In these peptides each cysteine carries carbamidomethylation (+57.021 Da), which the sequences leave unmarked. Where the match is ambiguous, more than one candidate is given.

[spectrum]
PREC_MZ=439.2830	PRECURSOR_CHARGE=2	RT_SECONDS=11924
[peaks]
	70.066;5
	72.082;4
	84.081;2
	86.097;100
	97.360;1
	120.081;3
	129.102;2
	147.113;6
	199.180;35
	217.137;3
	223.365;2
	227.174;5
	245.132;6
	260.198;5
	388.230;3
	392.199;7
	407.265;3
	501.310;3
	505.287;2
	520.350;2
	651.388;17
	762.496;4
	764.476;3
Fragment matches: 147.113 y1 +K; 260.198 y2 +L; 407.265 y3 +F; 520.350 y4 +L; 651.388 y5 +M; 764.476 y6 +I; 227.174 b2 +LI; 129.102 y1-H2O; 199.180 a2; 217.137 internal-IM-CO; 245.132 internal-IM; 392.199 internal-MLF; 505.287 internal-IMLF; 84.081 K-NH3 immonium; 86.097 L/I immonium; 120.081 F immonium
Top hit: LIMLFLK
Confidence in the match: 35%
Close rivals: LLMLFLK [30%]; LLMLFIK [30%]
I/L variants: identical fragment masses.
Precursor neutral mass: 876.551 Da

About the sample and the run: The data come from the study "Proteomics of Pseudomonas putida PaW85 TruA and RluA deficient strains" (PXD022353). The biological material was derived from Pseudomonas putida KT2440. Sample details: strain: PaW85 (KT2440 isogenic); material: whole cells; genotype: wild type; medium: M9 glucose + casamino acids; time: mid-log phase. Proteins were cut into peptides with trypsin. What were the spectra measured on? LTQ Orbitrap XL.